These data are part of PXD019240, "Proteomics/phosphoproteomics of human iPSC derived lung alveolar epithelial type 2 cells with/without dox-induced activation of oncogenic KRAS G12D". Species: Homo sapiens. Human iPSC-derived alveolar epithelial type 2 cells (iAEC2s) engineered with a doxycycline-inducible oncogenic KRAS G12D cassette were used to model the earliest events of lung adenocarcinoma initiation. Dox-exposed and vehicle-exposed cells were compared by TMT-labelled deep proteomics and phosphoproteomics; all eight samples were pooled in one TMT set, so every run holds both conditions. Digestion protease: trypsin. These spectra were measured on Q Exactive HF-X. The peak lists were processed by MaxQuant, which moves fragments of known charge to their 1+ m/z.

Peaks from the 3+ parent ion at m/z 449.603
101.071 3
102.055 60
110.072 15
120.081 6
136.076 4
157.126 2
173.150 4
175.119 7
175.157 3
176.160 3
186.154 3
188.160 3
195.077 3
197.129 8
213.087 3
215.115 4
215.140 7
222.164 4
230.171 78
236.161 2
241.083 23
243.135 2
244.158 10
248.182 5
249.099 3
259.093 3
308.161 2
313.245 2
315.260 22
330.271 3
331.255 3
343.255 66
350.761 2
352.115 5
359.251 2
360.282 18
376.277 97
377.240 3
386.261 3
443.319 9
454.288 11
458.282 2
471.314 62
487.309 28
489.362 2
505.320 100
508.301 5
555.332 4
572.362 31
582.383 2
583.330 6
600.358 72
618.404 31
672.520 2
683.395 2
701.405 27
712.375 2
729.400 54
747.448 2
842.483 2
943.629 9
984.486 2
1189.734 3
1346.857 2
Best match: [TMT6plex]-LQEELEK[TMT6plex]
Confidence: 50%
Not ruled out: [TMT6plex]-LQEEIEK[TMT6plex] (25%); [TMT6plex]-IQEELEK[TMT6plex] (15%)
Leucine and isoleucine cannot be told apart here.
Identified fragments, assuming the first:
101.071 3 Imm-Q
102.055 60 Imm-E
110.072 15 n/a
120.081 6 n/a
136.076 4 n/a
157.126 2 n/a
173.150 4 n/a
175.119 7 n/a
175.157 3 n/a
176.160 3 n/a
186.154 3 n/a
188.160 3 n/a
195.077 3 n/a
197.129 8 n/a
213.087 3 n/a
215.115 4 n/a
215.140 7 int EL-CO
222.164 4 n/a
230.171 78 intact tag
236.161 2 n/a
241.083 23 int EE-H2O
243.135 2 int EL
244.158 10 y2-H2O++
248.182 5 n/a
249.099 3 n/a
259.093 3 int EE
308.161 2 n/a
313.245 2 n/a
315.260 22 a1
330.271 3 n/a
331.255 3 n/a
343.255 66 b1
350.761 2 n/a
352.115 5 n/a
359.251 2 y1-NH3
360.282 18 n/a
376.277 97 y1
377.240 3 n/a
386.261 3 n/a
443.319 9 a2
454.288 11 b2-NH3
458.282 2 n/a
471.314 62 b2
487.309 28 y2-H2O
489.362 2 n/a
505.320 100 y2
508.301 5 n/a
555.332 4 n/a
572.362 31 a3
582.383 2 n/a
583.330 6 b3-NH3
600.358 72 b3
618.404 31 y3
672.520 2 n/a
683.395 2 n/a
701.405 27 a4
712.375 2 b4-NH3
729.400 54 b4
747.448 2 y4
842.483 2 b5
943.629 9 n/a
984.486 2 n/a
1189.734 3 n/a
1346.857 2 n/a